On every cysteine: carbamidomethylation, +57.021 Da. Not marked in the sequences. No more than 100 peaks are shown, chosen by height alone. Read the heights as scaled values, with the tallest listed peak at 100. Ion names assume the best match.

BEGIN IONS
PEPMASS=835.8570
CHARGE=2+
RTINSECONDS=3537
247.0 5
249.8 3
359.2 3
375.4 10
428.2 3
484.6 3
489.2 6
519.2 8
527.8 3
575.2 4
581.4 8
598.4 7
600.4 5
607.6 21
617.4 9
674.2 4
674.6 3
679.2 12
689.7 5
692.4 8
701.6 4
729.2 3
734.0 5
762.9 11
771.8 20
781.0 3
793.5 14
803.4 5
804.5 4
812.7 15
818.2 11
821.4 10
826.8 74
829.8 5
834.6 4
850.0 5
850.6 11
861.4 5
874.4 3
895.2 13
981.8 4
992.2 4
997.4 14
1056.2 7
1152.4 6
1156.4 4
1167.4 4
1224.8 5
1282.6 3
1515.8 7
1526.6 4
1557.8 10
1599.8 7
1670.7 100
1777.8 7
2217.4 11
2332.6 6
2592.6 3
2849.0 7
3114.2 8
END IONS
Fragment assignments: [(519.2, "y4"), (679.2, "y5 +C"), (793.5, "y6 +N"), (850.6, "y7 +G"), (997.4, "y8 +F"), (527.8, "y9++ +G"), (1167.4, "y10 +L"), (771.8, "y13++ +MDE"), (375.4, "b3 +KMD"), (617.4, "b5 +EL"), (674.2, "b6 +G"), (821.4, "b7 +F"), (1152.4, "b10 +GNC"), (575.2, "y10-H2O++"), (762.9, "y13-H2O++"), (600.4, "b5-NH3"), (803.4, "b7-H2O"), (861.4, "b8-NH3"), (826.8, "precursor-H2O++")]
Top hit: KMDELGFGNCTNER
Est. probability: 99%
Could also be: none
Modified residues: only the fixed ones
Elemental formula: C67H107N21O25S2
Source protein: succinate dehydrogenase (sdhB1, A0A975GP49)
Location: 211-224
Species: Desulfonema magnum
Residues whose order the peaks leave open: M2-D3, T11-R14

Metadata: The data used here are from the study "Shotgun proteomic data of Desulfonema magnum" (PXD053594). Derived from Desulfonema magnum str. Montpellier. Sample details: material: cells; medium: butyrate; extract: whole-cell lysate, in-solution tryptic digest (shotgun). The digesting enzyme was trypsin. The peptides were measured on Bruker Daltonics amaZon series. Low-resolution MS/MS; allow 0.5 m/z on fragment masses.